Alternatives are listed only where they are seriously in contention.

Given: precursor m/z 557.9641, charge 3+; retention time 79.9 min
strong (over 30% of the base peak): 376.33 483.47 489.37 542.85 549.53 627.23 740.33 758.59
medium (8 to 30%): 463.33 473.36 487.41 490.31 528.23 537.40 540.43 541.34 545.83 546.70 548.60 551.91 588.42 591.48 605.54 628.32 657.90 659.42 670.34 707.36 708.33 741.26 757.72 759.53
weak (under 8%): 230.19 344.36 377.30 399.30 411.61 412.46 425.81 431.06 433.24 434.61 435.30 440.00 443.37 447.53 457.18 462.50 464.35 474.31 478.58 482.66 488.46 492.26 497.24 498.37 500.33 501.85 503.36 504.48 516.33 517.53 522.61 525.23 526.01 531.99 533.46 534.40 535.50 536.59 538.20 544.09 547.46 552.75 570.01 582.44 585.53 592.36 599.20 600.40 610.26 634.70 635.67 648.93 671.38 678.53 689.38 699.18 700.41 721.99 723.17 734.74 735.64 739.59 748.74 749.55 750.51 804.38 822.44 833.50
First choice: [+229.1629]-RFPGYDS[+27.9949]ESK[+229.1629] (90%)
Modifications: a TMT 6/10/11-plex tag on the N-terminus, formylation on S7 and a TMT 6/10/11-plex tag on K10
Calculated monoisotopic mass: 1670.8670 Da
Error: +2.1 ppm
Backbone bonds with an ion: 4 of 9
Protein match: Large ribosomal subunit protein uL18 (RPL5, P46777)
Protein positions: 179-188
Species: Homo sapiens
Observed mass: 1670.870 Da
What each peak is:
376.33 y1
377.30 y1 isotope
463.33 y2
464.35 y2 isotope
483.47 b6++
605.54 b8++
659.42 a4
670.34 b4-NH3
671.38 b4-NH3 isotope
707.36 y4
708.33 y4 isotope
822.44 y5

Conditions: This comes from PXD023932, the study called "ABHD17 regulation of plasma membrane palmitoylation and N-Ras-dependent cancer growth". Sample from Homo sapiens. The study characterises ABD957, a selective covalent inhibitor of ABHD17 depalmitoylases, and its effects on N-Ras and proteome-wide protein palmitoylation in NRAS-mutant acute myeloid leukemia cells. OCI-AML3 cells were treated with inhibitors (for example ABD957 or Palmostatin M) and metabolically labelled in situ with the alkyne fatty acid probe 17-ODYA. Labelled proteins were then enriched and quantified by LC-MS. enzyme=trypsin. Fragmentation method: CID. Fragments were measured at unit resolution, so match them within 0.5 m/z.